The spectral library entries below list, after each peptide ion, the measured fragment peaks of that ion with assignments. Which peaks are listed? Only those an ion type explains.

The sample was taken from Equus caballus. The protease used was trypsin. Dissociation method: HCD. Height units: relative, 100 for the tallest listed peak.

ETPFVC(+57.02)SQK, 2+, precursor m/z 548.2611
147.11 24 y1
203.10 33 a2
213.09 19 b2-H2O
216.10 8 int(SQ)
217.13 98 int(PF-CO)
231.10 12 b2
245.13 61 int(PF)
248.07 7 int(C(+57.02)S)
257.16 8 y2-H2O
258.14 13 y2-NH3
260.11 12 int(VC(+57.02))
275.17 10 y2
310.14 14 b3-H2O
344.20 23 y3-H2O
358.12 8 int(C(+57.02)SQ-H2O)
362.20 37 y3
376.13 10 int(C(+57.02)SQ)
407.17 9 int(FVC(+57.02))
424.70 3 y7-NH3(2+)
433.22 49 y7(2+)
504.23 17 y4-H2O
505.21 12 y4-NH3
522.23 79 y4
591.26 3 int(PFVC(+57.02)S)
621.30 100 y5
719.32 6 int(PFVC(+57.02)SQ)
751.34 6 y6-NH3
768.37 91 y6
848.40 6 y7-NH3
865.42 62 y7
Reliability: 0.99

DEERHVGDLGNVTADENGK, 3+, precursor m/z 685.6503
147.11 19 y1
173.13 11 int(VT-CO)
186.12 14 y2-H2O
201.12 10 int(VT)
204.13 17 y2
217.08 61 a2
245.08 9 b2
272.12 8 int(VGD)
288.12 8 int(TAD)
301.15 14 y3-NH3
318.18 29 y3
334.14 17 b5(2+)
383.68 7 b6(2+)
412.19 22 b7(2+)
429.21 12 y4-H2O
447.22 17 y4
469.70 100 b8(2+)
526.24 12 b9(2+)
530.22 24 b4
554.76 25 b10(2+)
562.25 21 y5
611.78 34 b11(2+)
633.29 31 y6
667.28 47 b5
734.33 53 y7
738.36 8 a6
766.35 13 b6
823.37 12 b7
938.40 45 b8
1004.46 12 y10
1108.50 11 b10
1222.55 14 b11
Reliability: 0.99

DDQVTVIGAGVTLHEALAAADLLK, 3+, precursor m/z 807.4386
147.11 27 y1
173.13 24 int(VT-CO)
183.11 18 int(VT-H2O)
200.14 12 int(QV-CO)
201.12 28 int(VT)
203.07 18 a2
216.10 8 int(DQ-CO)
228.13 10 int(QV)
231.06 54 b2
244.09 31 int(DQ)
258.11 7 int(AAD)
260.20 24 y2
285.16 9 int(GAGV)
341.11 16 b3-H2O
359.12 100 b3
373.28 19 y3
430.19 10 a4
458.19 19 b4
488.31 9 y4
541.23 32 b5-H2O
559.24 9 b5
559.34 8 y5
576.33 14 y11(2+)
630.39 14 y6
640.29 12 b6-H2O
683.39 9 y13(2+)
701.42 20 y7
814.51 11 y8
825.46 27 y17(2+)
882.01 21 y18(2+)
882.51 28 y18(2+) iso1
885.54 22 y9
982.07 10 y20(2+)
1014.58 25 y10
1133.63 8 y11-H2O
1151.64 42 y11
1264.73 13 y12
1365.77 20 y13
1521.86 8 y15
Reliability: 0.99

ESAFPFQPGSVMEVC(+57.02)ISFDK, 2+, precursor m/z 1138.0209
199.07 16 b2-H2O
270.11 32 b3-H2O
283.14 12 int(QPG)
288.12 26 b3
373.19 73 int(PFQ)
496.24 29 y4
601.26 18 int(PGSVME)
609.33 12 y5
769.35 57 y6
868.42 22 y7
997.47 15 y8
1128.51 21 y9
1227.57 9 y10
1371.63 10 y12
1468.68 100 y13
1579.72 10 y14-NH3
1840.86 10 y16
Reliability: 0.99